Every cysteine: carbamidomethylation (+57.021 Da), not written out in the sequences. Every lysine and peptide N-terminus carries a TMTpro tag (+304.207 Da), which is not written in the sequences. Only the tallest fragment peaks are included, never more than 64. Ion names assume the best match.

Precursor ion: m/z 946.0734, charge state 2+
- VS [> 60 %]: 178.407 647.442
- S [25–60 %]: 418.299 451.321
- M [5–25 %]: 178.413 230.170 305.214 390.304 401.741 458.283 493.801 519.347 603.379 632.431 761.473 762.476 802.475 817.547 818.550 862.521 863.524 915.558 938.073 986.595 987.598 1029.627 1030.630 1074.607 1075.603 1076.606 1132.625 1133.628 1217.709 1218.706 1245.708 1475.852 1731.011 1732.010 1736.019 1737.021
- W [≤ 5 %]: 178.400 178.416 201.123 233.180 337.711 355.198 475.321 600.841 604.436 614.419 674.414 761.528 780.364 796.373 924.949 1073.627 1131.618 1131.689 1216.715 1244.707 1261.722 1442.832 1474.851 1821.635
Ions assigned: [(305.21, "intact tag"), (390.30, "a1"), (418.30, "b1"), (451.32, "y1"), (519.35, "b2"), (604.44, "a3"), (614.42, "b3-H2O"), (632.43, "b3"), (647.44, "y3"), (761.47, "b4"), (817.55, "y5"), (862.52, "b5"), (1029.63, "y7"), (1074.61, "b7"), (1131.62, "b8"), (1216.72, "a9"), (1244.71, "b9")]
Sequence: ITIETPDGIPVK, very high
Modifications: only the fixed ones | Theoretical neutral mass: 1890.1323 Da | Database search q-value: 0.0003 | Order taken from the database: P6-D7, P10-V11

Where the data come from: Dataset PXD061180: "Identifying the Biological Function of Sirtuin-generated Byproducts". This one is from Homo sapiens. The sample: strain: HCT116; material: cell lysate; extract: soluble fraction after 48-58 °C heat gradient; multiplexed treatments: water control, O-acetyl-ADP-ribose, ADP-ribose, nicotinamide, NAD, AMP (1 mM each). The protease here was trypsin. Fragmentation was carried out by HCD, with Orbitrap Fusion Lumos as the instrument.